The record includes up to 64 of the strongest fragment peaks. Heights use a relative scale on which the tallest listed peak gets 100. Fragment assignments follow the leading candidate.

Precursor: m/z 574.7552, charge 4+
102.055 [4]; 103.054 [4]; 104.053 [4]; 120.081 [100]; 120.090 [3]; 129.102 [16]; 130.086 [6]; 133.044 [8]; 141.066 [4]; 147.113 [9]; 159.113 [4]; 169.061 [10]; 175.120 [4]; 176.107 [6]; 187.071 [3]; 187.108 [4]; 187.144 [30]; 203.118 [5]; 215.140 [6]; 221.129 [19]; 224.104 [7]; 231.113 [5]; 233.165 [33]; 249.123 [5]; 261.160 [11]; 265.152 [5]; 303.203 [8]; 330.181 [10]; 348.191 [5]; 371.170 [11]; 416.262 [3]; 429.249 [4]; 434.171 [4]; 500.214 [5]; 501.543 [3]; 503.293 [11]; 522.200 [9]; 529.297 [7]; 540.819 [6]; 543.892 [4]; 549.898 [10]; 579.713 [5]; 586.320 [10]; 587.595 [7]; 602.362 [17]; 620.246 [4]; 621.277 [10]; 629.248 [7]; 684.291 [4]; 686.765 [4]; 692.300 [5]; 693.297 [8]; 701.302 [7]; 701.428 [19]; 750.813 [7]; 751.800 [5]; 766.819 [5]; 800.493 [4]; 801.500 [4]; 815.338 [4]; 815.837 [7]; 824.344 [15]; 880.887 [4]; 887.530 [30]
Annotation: a(1) 102.06; Imm-M 104.05; Imm-F 120.08; y(1)-H2O 129.10; y(1)-NH3 130.09; Imm-C(cam) 133.04; y(1) 147.11; b(2)-H2O 169.06; b(2) 187.07; internal-TL-CO 187.14; internal-TL 215.14; internal-TF-CO 221.13; internal-TF-H2O 231.11; internal-LF-CO 233.17; internal-TF 249.12; internal-LF 261.16; y(5)++ 265.15; y(3) 303.20; y(5) 529.30; y(15)+++ 549.90; y(11)++ 579.71; y(6) 586.32; y(16)+++ 587.60; y(12)-H2O++ 620.25; y(17)+++ 621.28; y(12)++ 629.25; y(13)-H2O++ 684.29; y(13)++ 693.30; b(13)-H2O++ 701.30; y(14)++ 750.81; b(14)-H2O++ 766.82; y(15)-H2O++ 815.34; y(15)-NH3++ 815.84; y(15)++ 824.34; y(16)++ 880.89
Call: EGTFTLFDKVDAGMC[Carbamidomethyl]GPEGVK, carrying a potassium ion in place of a proton (+37.956 Da) at an undetermined site
ID confidence: probable, 90%
Protein: Hemopexin (hpxa, A0A1S3PQV6)
Position in protein: 391-411
Observed mass: 2294.992 Da

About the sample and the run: organism=Salmo salar. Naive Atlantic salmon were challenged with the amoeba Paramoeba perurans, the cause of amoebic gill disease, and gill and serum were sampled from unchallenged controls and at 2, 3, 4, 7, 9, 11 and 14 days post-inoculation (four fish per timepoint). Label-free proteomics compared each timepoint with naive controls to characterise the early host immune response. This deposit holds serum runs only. Sample details: material: blood serum. Protein digestion was performed with trypsin. Spectra from Q Exactive, fragmentation method HCD.